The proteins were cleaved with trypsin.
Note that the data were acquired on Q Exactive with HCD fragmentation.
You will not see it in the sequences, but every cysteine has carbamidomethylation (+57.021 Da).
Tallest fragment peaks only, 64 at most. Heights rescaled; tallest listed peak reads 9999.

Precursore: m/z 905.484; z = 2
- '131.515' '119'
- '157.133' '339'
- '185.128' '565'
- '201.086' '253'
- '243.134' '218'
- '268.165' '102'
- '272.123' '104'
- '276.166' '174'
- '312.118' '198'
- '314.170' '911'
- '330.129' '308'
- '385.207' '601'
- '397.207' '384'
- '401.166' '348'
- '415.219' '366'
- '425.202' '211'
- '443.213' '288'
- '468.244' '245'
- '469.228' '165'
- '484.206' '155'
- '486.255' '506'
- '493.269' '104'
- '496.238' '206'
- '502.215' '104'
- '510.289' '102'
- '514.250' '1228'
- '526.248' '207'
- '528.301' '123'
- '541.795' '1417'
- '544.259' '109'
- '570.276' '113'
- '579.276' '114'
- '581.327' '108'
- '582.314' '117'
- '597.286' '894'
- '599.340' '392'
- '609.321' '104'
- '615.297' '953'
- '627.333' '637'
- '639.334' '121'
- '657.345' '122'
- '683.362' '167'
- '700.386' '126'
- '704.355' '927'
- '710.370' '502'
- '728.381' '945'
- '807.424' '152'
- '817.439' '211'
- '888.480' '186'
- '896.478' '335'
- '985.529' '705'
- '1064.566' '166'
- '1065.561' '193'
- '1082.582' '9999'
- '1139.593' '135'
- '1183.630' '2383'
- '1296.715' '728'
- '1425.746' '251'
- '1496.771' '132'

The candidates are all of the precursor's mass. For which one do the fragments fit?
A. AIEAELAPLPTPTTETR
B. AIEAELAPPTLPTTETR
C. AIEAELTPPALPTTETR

Best fit: C
Matched b and y ions: 11 for A, 12 for B and 17 for C.

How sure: very high, 99%
Peak labels: 157.133 [a2] | 185.128 [b2] | 201.086 [int EA] | 243.134 [int IE] | 276.166 [y2] | 312.118 [int EAE-H2O] | 314.170 [b3] | 330.129 [int EAE] | 385.207 [b4] | 415.219 [int AELT] | 443.213 [int IEAE] | 486.255 [a5] | 493.269 [y9^2] | 496.238 [b5-H2O] | 514.250 [b5] | 541.795 [y10^2] | 581.327 [int PALPTT] | 599.340 [a6] | 609.321 [b6-H2O] | 627.333 [b6] | 700.386 [a7] | 704.355 [y6] | 710.370 [b7-H2O] | 728.381 [b7] | 807.424 [b8-H2O] | 817.439 [y7] | 888.480 [y8] | 896.478 [parent-H2O^2] | 985.529 [y9] | 1064.566 [y10-H2O] | 1065.561 [y10-NH3] | 1082.582 [y10] | 1183.630 [y11] | 1296.715 [y12] | 1425.746 [y13]